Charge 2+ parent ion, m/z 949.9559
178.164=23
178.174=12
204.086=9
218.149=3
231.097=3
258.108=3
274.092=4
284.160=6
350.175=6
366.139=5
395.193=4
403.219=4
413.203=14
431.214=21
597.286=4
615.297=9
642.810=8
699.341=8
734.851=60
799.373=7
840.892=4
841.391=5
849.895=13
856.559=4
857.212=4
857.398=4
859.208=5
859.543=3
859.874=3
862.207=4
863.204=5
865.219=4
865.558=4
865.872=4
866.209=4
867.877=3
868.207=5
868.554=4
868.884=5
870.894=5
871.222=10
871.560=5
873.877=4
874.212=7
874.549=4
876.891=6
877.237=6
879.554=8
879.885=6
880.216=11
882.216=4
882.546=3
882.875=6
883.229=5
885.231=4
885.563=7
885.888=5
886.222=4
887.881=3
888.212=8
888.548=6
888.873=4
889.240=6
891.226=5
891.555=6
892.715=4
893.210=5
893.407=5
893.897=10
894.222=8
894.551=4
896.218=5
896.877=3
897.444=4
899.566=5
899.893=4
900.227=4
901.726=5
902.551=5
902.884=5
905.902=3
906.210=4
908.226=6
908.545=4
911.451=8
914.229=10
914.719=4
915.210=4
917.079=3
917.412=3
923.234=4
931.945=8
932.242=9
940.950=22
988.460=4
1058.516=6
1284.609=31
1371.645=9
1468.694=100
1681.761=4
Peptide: LSTEPSPEFSNYSEIAK, 99%
Modified residues: none
Chemical formula: C84H127N19O31
Theoretical neutral mass: 1897.8945 Da
Matched intensity: 45%
Bond coverage: 9 of 16
Species: Mus musculus
Precursor neutral mass: 1897.897 Da
Residues whose order the peaks leave open: P7-E8, S10-I15, A16-K17
Ions assigned:
218.149,y2
231.097,internal-TE
284.160,b3-H2O
403.219,a4
413.203,b4-H2O
431.214,b4
597.286,b6-H2O
615.297,b6
642.810,y11^2+
734.851,y13^2+
799.373,y14^2+
840.892,y15-H2O^2+
841.391,b8
849.895,y15^2+
893.407,y16^2+
911.451,y8
940.950,prec-H2O^2+
988.460,b9
1058.516,y9
1284.609,y11
1371.645,y12
1468.694,y13
1681.761,b15

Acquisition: Recorded for this sample: organism: Mus musculus; material: brain; treatment: untreated; extract: C18 desalting, MAX then HILIC glycopeptide enrichment. Protein digestion was performed with trypsin. Data were collected with HCD fragmentation on Orbitrap Fusion Lumos.